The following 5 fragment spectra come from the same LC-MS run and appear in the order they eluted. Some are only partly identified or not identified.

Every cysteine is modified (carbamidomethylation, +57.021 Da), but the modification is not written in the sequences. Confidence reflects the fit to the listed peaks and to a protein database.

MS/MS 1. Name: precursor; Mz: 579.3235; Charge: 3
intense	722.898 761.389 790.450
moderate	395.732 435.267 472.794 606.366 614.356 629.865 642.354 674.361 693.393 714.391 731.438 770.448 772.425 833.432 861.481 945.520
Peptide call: MSKEITALAPSSMKIK as its M+1 isotope (0.90)
Peak identities: 395.73 y7 2+ | 606.37 y5 | 693.39 y6 | 761.39 b7 | 772.43 y7-H2O | 790.45 y7 | 861.48 y8 | 945.52 b9

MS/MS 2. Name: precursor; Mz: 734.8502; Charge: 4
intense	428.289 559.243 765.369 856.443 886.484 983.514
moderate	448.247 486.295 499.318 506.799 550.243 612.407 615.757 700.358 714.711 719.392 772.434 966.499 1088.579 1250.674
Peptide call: EHEYKSDLDIVSNASCTTNCLAPLAK (0.90)
Peak identities: 428.29 y4 | 499.32 y5 | 550.24 b9-H2O 2+ | 559.24 b9 2+ | 612.41 y6 | 772.43 y7 | 886.48 y8 | 1088.58 y10

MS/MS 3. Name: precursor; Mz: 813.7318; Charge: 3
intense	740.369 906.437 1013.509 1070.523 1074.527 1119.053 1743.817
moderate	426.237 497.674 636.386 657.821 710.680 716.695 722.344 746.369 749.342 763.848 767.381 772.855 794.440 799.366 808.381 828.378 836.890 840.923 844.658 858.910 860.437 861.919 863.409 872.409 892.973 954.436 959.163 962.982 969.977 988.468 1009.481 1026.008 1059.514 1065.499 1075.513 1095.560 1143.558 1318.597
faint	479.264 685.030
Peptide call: AMPNTLMFRPADGNETAGAYKIA (0.90)
Peak identities: 426.24 int. PNTL | 746.37 y21 3+ | 767.38 y15 2+ | 794.44 y8 | 840.92 y16 2+ | 906.44 b8 | 962.98 y18 2+ | 1013.51 y19 2+ | 1070.52 y20 2+ | 1119.05 y21 2+

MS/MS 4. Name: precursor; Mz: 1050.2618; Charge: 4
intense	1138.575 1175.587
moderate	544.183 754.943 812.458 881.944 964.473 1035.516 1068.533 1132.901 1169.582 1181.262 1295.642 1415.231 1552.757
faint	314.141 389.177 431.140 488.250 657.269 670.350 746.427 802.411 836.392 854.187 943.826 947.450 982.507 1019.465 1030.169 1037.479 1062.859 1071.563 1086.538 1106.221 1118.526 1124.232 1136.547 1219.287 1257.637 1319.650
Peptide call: (ac)-AEADDIQPIVCDNGTGMVKAGFAGDDAPRAVFPSVVGRPR (0.35)
Peak identities: 431.14 int. EADD | 544.18 b5 | 657.27 b6 | 746.43 y14-NH3 2+ | 754.94 y14 2+ | 812.46 y15 2+ | 943.83 y28 3+ | 1035.52 y30 3+ | 1068.53 y31 3+ | 1071.56 y21 2+ | 1106.22 y32 3+ | 1138.58 y33 3+ | 1181.26 y34 3+ | 1295.64 y37 3+ | 1415.23 y28 2+ | 1552.76 y30 2+

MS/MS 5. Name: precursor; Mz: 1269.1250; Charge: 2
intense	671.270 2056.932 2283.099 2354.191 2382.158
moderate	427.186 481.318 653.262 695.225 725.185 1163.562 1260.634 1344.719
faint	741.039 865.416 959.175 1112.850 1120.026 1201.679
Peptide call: LVSWYDNEWGYSSRVVDLIVH (0.60)
Peak identities: 481.32 y4 | 1344.72 y12 | 2056.93 b17 | 2283.10 b19 | 2382.16 b20

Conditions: The biological source of the sample is Arabidopsis thaliana. Conditions of this sample: material: rosette leaf, StrepTactin affinity eluate. Proteins were subjected to digestion with trypsin. Instrument used: Q Exactive.